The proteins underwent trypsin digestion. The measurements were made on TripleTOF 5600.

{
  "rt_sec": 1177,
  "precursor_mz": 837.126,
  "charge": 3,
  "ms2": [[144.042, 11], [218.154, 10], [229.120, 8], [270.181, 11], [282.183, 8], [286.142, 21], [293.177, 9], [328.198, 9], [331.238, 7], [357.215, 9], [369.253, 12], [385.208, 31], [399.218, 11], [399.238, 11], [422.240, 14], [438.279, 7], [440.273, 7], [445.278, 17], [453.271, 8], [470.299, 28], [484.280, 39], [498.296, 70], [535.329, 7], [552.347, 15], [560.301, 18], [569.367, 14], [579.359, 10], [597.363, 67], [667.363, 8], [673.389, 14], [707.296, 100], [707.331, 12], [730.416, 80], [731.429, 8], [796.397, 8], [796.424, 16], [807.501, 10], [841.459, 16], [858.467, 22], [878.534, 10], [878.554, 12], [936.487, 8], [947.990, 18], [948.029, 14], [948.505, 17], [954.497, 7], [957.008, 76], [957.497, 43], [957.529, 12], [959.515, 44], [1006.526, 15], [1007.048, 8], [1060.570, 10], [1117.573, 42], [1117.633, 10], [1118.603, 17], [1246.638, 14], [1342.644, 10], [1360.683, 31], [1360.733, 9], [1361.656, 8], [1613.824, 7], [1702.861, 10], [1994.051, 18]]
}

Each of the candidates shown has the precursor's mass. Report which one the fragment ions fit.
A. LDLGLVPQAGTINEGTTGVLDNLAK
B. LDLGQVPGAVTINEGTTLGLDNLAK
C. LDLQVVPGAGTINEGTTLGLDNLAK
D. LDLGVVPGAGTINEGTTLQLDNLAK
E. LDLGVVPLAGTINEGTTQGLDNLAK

E
Match counts for b and y ions: 7 for A, 8 for B, 7 for C, 11 for D and 21 for E.

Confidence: firm, 99%
Fragment assignments:
m/z 218.154: y2
m/z 229.120: b2
m/z 270.181: internal-LGV
m/z 282.183: internal-PLA
m/z 286.142: internal-DLG
m/z 328.198: y6-H2O++
m/z 331.238: y3
m/z 369.253: internal-LGVV
m/z 385.208: internal-DLGV
m/z 399.218: b4
m/z 445.278: y4
m/z 470.299: a5
m/z 498.296: b5
m/z 560.301: y5
m/z 569.367: a6
m/z 579.359: b6-H2O
m/z 597.363: b6
m/z 673.389: y6
m/z 730.416: y7
m/z 807.501: b8
m/z 858.467: y8
m/z 878.534: b9
m/z 947.990: y19-H2O++
m/z 948.505: y19-NH3++
m/z 957.008: y19++
m/z 959.515: y9
m/z 1006.526: y20++
m/z 1060.570: y10
m/z 1117.573: y11
m/z 1246.638: y12
m/z 1342.644: y13-H2O
m/z 1360.683: y13
m/z 1613.824: y16-H2O
m/z 1702.861: y17
m/z 1994.051: y20-H2O